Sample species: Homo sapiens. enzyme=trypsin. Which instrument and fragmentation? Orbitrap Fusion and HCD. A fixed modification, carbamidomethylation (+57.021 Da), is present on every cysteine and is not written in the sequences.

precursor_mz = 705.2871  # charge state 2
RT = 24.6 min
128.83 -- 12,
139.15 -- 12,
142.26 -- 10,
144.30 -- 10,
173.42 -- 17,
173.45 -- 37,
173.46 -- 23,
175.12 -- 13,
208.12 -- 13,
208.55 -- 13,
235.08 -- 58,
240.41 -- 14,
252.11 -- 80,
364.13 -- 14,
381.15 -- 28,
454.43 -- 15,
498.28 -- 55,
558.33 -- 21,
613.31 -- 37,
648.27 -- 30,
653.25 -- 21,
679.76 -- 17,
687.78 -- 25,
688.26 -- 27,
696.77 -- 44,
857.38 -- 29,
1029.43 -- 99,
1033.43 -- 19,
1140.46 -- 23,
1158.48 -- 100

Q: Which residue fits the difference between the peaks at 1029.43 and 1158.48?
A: The distance between the peaks is 129.05, which fits the residue mass of glutamate (E), 129.04.

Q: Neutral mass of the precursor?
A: From (m/z − 1.00728) × 2 we get 1408.560 Da.

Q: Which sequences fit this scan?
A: NHEGDEDDSHVR
Reliability: high
Close rivals: none

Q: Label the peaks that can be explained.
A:
mz,ion
1158.48,y10+
1029.43,y9+
252.11,b2+
235.08,b2-NH3+
498.28,y4+
696.77,precursor-NH3++
613.31,y5+
648.27,y11++
857.38,y7+
381.15,b3+
1140.46,y10-H2O+
364.13,b3-NH3+
175.12,y1+

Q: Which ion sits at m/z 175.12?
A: m/z 175.12 represents y1+, namely the last residue (R), charge 1+.

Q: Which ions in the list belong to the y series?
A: y1, y4, y5, y7, y9, y10 and y11.

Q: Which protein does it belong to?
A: E3 ubiquitin-protein ligase CHIP (STUB1, Q9UNE7), residues 183 to 194.

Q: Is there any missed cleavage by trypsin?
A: None were missed.